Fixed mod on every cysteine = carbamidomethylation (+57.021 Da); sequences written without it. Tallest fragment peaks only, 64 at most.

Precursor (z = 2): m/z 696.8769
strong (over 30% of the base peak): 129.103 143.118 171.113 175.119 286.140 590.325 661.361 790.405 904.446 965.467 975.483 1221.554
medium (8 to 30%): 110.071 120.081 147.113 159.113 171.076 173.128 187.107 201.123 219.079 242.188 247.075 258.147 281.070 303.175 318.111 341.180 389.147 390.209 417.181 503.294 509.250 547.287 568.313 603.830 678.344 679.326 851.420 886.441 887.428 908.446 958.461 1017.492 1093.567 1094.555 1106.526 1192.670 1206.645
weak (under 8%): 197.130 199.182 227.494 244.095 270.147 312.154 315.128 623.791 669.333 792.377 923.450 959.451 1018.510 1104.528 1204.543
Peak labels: 175.12: y1 +R | 851.42: y7 | 908.45: y8 +G | 965.47: y9 +G | 1093.57: y10 +K | 547.29: y10++ | 1206.65: y11 +L | 603.83: y11++ | 187.11: b2 +SV | 159.11: a2
Assignment: SVLKGGPLSESYR (confidence 0.90)
Theoretical neutral mass: 1391.7409 Da | Share of listed intensity explained: 14% | Precursor neutral mass: 1391.739 Da
Probably co-isolated: AVDMANEASLSGAR, 2+, precursor 696.34. Ions: 171.11: b2 | 286.14: b3 | 303.18: y3 | 390.21: y4 | 417.18: b4 | 503.29: y5 | 590.33: y6 | 661.36: y7 | 790.41: y8 | 904.45: y9 | 975.48: y10 | 1106.53: y11 | 1221.55: y12

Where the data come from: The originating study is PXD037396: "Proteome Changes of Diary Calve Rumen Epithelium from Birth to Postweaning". Source organism: Bos taurus. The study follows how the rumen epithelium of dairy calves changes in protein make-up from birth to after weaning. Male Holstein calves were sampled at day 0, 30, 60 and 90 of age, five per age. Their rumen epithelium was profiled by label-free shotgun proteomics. The protein sample was treated with trypsin for digestion. Data were collected with HCD fragmentation on Q Exactive HF.